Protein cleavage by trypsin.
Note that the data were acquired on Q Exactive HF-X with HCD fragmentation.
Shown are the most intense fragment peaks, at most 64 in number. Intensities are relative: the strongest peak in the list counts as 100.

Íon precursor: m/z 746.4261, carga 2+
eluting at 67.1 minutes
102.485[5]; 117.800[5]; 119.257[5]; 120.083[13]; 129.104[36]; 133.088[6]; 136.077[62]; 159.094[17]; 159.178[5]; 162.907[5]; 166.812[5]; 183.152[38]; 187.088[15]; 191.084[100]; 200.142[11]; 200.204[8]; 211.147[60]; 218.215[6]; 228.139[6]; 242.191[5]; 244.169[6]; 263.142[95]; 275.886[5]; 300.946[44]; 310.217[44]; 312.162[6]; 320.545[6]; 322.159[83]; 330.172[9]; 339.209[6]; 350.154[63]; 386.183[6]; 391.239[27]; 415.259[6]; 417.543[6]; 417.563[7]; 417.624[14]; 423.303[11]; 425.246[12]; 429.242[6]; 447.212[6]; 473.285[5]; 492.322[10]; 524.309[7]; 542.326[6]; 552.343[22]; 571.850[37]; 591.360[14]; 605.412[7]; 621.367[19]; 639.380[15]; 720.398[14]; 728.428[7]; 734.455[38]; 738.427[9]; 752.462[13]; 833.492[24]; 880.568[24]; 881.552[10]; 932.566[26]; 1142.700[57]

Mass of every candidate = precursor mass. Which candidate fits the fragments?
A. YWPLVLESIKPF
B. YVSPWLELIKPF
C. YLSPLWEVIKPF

A
Matched ions (b and y): 9 for A, 2 for B and 2 for C.

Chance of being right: 99%
Labelled peaks: 120.083 [immonium F] | 136.077 [immonium Y] | 159.094 [immonium W] | 183.152 [internal-PL-CO] | 211.147 [internal-PL] | 242.191 [internal-IK] | 263.142 [y2] | 310.217 [internal-PLV] | 322.159 [a2] | 330.172 [internal-LES] | 350.154 [b2] | 391.239 [y3] | 423.303 [internal-PLVL] | 429.242 [internal-VLES] | 447.212 [b3] | 552.343 [internal-PLVLE] | 571.850 [y10^2] | 591.360 [y5] | 639.380 [internal-PLVLES] | 720.398 [y6] | 833.492 [y7] | 932.566 [y8] | 1142.700 [y10]